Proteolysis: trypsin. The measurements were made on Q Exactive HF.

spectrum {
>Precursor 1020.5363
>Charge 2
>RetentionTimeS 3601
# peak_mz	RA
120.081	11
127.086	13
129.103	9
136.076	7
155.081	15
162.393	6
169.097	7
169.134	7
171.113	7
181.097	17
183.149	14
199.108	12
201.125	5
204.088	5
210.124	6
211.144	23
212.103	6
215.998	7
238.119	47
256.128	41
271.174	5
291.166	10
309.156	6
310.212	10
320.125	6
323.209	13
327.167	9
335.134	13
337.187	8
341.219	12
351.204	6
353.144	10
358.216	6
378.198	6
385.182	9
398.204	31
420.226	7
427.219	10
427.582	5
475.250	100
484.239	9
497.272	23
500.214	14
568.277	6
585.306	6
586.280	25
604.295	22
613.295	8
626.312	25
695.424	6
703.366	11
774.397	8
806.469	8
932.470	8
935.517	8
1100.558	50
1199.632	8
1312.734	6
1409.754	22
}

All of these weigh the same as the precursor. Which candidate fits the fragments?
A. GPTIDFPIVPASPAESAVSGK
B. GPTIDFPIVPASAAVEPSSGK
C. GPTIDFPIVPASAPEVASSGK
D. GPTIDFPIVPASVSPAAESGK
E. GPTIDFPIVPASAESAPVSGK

Answer: B
Match counts for b and y ions: 9 for A, 13 for B, 11 for C, 9 for D and 10 for E.

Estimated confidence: 0.99
Interpreted peaks:
475.250,y5
1100.558,y12
238.119,b3-H2O
256.128,b3
398.204,int(PASAA)
586.280,y6-H2O
211.144,int(PI)
497.272,int(PASAAV)
604.295,y6
1409.754,y15
181.097,int(PT-H2O)
155.081,b2
183.149,int(PI-CO)
127.086,a2
199.108,int(PT)
120.081,imm(F)
703.366,y7
310.212,int(PIV)
427.219,int(PTID)
291.166,y3
129.103,y1-H2O
484.239,b5
327.167,int(PASA)
1199.632,y13
774.397,y8
932.470,y10
613.295,b6-H2O
171.113,int(AV)
169.097,int(PA)
378.198,y4
351.204,b4-H2O